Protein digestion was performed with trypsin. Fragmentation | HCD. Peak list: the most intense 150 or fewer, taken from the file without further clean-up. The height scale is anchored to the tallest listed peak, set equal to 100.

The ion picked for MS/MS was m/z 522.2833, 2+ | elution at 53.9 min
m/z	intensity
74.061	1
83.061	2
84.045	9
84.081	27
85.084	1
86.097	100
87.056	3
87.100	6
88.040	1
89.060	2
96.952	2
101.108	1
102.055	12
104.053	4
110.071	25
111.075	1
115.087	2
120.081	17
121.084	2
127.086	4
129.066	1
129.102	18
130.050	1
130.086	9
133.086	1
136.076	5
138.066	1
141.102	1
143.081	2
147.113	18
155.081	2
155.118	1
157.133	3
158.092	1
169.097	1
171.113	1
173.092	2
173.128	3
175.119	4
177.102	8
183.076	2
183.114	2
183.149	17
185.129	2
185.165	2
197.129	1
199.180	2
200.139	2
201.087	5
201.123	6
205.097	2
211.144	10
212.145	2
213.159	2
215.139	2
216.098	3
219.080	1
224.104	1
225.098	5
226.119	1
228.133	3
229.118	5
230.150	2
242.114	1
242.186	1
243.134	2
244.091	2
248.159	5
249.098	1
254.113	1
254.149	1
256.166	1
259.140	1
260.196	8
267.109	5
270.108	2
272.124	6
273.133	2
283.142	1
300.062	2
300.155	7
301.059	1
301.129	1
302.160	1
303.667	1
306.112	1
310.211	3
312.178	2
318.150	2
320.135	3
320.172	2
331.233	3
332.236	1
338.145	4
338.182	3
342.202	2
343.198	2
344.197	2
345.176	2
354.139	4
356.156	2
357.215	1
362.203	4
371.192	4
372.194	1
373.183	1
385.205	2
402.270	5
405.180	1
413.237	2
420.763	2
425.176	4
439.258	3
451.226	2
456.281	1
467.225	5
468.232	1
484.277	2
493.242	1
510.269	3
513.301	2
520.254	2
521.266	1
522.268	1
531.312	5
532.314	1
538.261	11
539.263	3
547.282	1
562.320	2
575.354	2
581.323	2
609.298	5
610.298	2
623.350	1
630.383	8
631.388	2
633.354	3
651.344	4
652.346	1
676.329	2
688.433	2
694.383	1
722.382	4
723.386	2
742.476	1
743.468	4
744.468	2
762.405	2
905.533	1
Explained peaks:
mz,ion
84.045,imm E-H2O
86.097,imm L/I
87.100,imm L/I iso1
102.055,a(1)
110.071,imm H
111.075,imm H iso1
120.081,imm F
121.084,imm F iso1
158.092,y(1)-NH3
175.119,y(1)
226.119,b(4)^2
249.098,b(2)-H2O
267.109,b(2)
320.135,b(3)-H2O
338.145,b(3)
343.198,int. ALSA
451.226,b(4)
510.269,a(5)
520.254,b(5)-H2O
538.261,b(5)
539.263,b(5) iso1
609.298,b(6)
610.298,b(6) iso1
694.383,a(7)
722.382,b(7)
723.386,b(7) iso1
Ranking:
#1 EHALSALFR, low, 60%
Probably co-isolated: LSHEALAPLVEAALK, 3+, precursor 521.30. Ions: y(1) 147.113, b(2) 201.123, y(2) 260.196, y(3) 331.233, b(3) 338.182, y(4) 402.270, b(4) 467.225, y(5) 531.312, y(6) 630.383, b(6) 651.344, y(7) 743.468